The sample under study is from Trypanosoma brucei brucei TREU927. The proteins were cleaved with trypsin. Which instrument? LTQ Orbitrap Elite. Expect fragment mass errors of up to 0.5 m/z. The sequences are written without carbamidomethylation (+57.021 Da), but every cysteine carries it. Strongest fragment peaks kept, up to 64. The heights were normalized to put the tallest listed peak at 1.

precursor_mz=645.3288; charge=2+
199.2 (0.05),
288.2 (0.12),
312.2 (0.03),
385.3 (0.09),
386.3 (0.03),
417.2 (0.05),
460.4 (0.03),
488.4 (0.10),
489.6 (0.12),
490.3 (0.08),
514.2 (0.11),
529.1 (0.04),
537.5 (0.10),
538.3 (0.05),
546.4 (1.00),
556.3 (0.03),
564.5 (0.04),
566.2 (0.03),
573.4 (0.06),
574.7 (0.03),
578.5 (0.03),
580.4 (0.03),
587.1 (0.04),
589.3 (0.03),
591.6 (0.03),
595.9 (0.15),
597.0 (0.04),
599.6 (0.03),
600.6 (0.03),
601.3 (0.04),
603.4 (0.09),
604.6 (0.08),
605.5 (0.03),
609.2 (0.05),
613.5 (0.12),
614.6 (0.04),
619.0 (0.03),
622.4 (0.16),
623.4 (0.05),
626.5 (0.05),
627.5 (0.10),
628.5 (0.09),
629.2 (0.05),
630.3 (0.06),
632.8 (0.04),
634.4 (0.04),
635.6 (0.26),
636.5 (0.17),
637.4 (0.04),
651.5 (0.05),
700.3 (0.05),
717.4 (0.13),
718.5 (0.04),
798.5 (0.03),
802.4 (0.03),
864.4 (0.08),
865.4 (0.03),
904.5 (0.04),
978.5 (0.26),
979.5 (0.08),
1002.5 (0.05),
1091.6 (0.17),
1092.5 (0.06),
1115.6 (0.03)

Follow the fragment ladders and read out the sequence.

Precursor neutral mass is 1288.643 Da (m/z 645.3288, charge state 2+).

Take water plus a proton (19.018) as the start and read the y series from the C-terminus:
y2 288.2: +269.2 = maybe L/I + R; order not shown
y3 417.2: +129.0 = E
y4 488.4: +71.2 = A
y5 603.4: +115.0 = D
y6 717.4: +114.0 = N
y7 864.4: +147.0 = possibly F, or M(+15.99)
y8 978.5: +114.1 = N
y9 1091.6: +113.1 = L/I
Final y -> MH+: 198.1 = maybe P + T, or V + V; order not shown

b fragments, read from the N-terminus, starting with one proton (1.007):
b2 199.2: +198.2 = maybe P + T, or V + V; order not shown
b3 312.2: +113.0 = L/I
b5 573.4: +261.2 = maybe C(+57.02) + T, or F + N, or M(+15.99) + N; order not shown
b7 802.4: +229.0 = maybe D + N, or K/Q + T; order not shown
b9 1002.5: +200.1 = maybe A + E, or L/I + S, or T + V; order not shown
b10 1115.6: +113.1 = L/I
The whole peptide (MH+ - H2O) lies 156.0 above the last b ion, matching R

These singly charged ions give only part of the sequence: [gap 198.2]LN[gap 147.0]NDAELR. L stands for leucine or isoleucine, which have the same mass.

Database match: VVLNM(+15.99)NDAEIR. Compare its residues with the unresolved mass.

198.2 Da is VV, whose residues add up to 198.137.
147.0 Da is M(+15.99), whose residues add up to 147.035.
Calculated mass 1288.645 Da; observed 1288.643 Da.

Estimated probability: 0.99
Fragment annotation: y2 at 288.2; y3 at 417.2; y4 at 488.4; y5 at 603.4; y6 at 717.4; y7 at 864.4; y8 at 978.5; y9 at 1091.6; y9^2+ at 546.4; y10^2+ at 595.9; b2 at 199.2; b3 at 312.2; b5 at 573.4; b7 at 802.4; b9 at 1002.5; b10 at 1115.6; y6-17 at 700.3; y9-18^2+ at 537.5; b5-17 at 556.3; y6 iso1 at 718.5; y7 iso1 at 865.4; y8 iso1 at 979.5; y9 iso1 at 1092.5